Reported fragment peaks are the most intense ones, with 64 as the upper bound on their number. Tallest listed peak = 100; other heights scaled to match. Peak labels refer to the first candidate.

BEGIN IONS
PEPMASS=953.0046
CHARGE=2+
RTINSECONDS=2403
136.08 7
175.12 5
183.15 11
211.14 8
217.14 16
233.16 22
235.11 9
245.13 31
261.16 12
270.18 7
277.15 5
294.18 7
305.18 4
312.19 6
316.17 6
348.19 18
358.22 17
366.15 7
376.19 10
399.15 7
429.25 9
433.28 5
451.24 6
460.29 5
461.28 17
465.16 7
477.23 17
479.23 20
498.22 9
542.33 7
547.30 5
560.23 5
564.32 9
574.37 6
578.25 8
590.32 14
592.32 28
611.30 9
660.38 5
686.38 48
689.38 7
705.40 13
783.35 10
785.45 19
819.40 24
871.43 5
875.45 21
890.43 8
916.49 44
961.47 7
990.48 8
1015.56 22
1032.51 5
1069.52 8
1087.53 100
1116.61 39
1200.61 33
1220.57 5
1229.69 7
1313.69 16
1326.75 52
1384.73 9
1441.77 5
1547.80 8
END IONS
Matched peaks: 1087.53 y11, 1200.61 y12, 245.13 b2, 592.32 b5, 875.45 y9, 348.19 internal-IYA, 461.28 internal-LIYA, 477.23 y5, 358.22 b3, 1313.69 y13, 217.14 a2, 590.32 y6, 705.40 b6, 611.30 internal-PDGEVI, 1384.73 y14, 564.32 a5, 1547.80 y15, 1069.52 y11-H2O, 990.48 y10, 689.38 y7, 136.08 immonium Y, 270.18 internal-VIG, 399.15 internal-PDGE, 305.18 y3
Call: MLIYAILPDGEVIGDSAK
How sure: 99%
PTMs: none
Chemical formula: C86H141N19O27S
Theoretical neutral mass: 1903.9965 Da
Explained intensity: 46%
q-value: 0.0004
Precursor neutral mass: 1903.995 Da
Order taken from the database: M1-L2, G10-E11, G14-D15, S16-K18

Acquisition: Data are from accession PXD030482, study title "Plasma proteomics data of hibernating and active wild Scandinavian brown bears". The origin of the sample is Ursus arctos arctos. Conditions of this sample: material: blood plasma (EDTA); extract: 50K MWCO filter permeate. Cleaved with trypsin. The peptide ions were fragmented by HCD; the mass spectrometer was Q Exactive HF.